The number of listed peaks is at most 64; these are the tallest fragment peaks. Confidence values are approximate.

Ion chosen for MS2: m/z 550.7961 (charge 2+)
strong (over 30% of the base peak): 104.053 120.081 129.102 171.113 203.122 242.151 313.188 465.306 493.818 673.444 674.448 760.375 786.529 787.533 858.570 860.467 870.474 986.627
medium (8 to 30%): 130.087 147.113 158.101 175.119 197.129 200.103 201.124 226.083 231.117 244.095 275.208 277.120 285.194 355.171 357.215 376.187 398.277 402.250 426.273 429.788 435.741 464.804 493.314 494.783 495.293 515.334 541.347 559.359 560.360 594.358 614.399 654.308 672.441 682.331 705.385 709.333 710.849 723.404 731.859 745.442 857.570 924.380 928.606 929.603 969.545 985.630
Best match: MVFEVYGKK
How sure: secure, 99%
Theoretical neutral mass: 1099.5736 Da; Bond coverage: 7 of 8; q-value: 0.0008; Source protein: Histidine--tRNA ligase (hisS, P60921); Protein's organism: Methanococcus maripaludis; Peptide ends: one end was not made by the enzyme
Identified fragments:
129.10	y1-H2O
870.47	y7
203.12	a2
104.05	Imm-M
120.08	Imm-F
723.40	y6
231.12	b2
594.36	y5
147.11	y1
969.55	y8
275.21	y2
495.29	y4
435.74	y7^2+
130.09	y1-NH3
376.19	VFE internal

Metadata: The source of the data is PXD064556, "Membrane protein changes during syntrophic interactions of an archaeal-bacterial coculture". Species listed for the study: Nitratidesulfovibrio vulgaris str. Hildenborough and Methanococcus maripaludis S2. Recorded for this sample: treatment: monoculture; material: whole cells; medium: CCMA medium, anaerobic, 37 °C; time: stationary phase. The protease used was trypsin. The spectra come from Orbitrap Exploris 480, and fragmentation was by HCD.